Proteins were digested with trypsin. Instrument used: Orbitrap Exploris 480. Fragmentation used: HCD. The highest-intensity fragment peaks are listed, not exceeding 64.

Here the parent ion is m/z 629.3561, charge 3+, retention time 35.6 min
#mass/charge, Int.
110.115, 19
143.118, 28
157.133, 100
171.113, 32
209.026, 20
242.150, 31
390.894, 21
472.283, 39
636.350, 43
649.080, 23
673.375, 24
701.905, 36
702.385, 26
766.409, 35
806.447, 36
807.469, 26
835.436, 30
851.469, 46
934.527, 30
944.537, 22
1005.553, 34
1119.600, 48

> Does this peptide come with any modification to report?
No, there is none to report.

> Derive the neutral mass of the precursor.
Neutral mass = 3 × (m/z − 1.00728) = 1885.046 Da.

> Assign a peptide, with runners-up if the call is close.
ALGLEGLLNAQGITTMKR, 99%

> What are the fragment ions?
143.118 -> internal LG-CO, 157.133 -> a2, 171.113 -> internal LG, 242.150 -> b3, 636.350 -> y5, 673.375 -> y12^2, 701.905 -> y13^2, 766.409 -> y14^2, 806.447 -> y7, 851.469 -> y16^2, 934.527 -> y8, 1005.553 -> y9, 1119.600 -> y10

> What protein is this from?
Type 1 encapsulin shell protein (CPZ25_005460, A0A4P9C5Y2), residues 126 to 143.

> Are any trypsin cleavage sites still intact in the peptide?
Total missed: 1 (after K17).

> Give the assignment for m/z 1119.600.
The peak at m/z 1119.600 comes from y10, that is, the last 10 residues (NAQGITTMKR), charge 1+.

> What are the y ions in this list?
y5, y7, y8, y9, y10, y12, y13, y14 and y16.